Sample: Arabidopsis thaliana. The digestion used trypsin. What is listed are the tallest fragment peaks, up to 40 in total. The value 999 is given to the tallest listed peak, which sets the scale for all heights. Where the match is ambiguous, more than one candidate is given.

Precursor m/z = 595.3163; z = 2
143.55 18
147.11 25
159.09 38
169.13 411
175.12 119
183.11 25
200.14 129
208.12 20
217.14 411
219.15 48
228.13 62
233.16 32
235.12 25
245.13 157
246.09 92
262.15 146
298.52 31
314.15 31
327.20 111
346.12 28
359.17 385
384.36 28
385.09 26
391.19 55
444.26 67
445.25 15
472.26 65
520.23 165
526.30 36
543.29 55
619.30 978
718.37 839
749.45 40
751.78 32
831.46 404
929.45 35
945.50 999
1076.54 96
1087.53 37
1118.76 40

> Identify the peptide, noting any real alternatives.
LMNLVVEESR (prob. 99%)

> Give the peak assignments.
[(175.12, "y1"), (200.14, "int(NL-CO)"), (217.14, "a2"), (228.13, "int(NL)"), (245.13, "b2"), (246.09, "int(MN)"), (262.15, "y2"), (327.20, "int(NLV)"), (359.17, "b3"), (391.19, "y3"), (444.26, "a4"), (472.26, "b4"), (520.23, "y4"), (619.30, "y5"), (718.37, "y6"), (831.46, "y7"), (945.50, "y8"), (1076.54, "y9")]

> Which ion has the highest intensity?
m/z 945.50 corresponds to y8, i.e. the last 8 residues (NLVVEESR), charge 1+.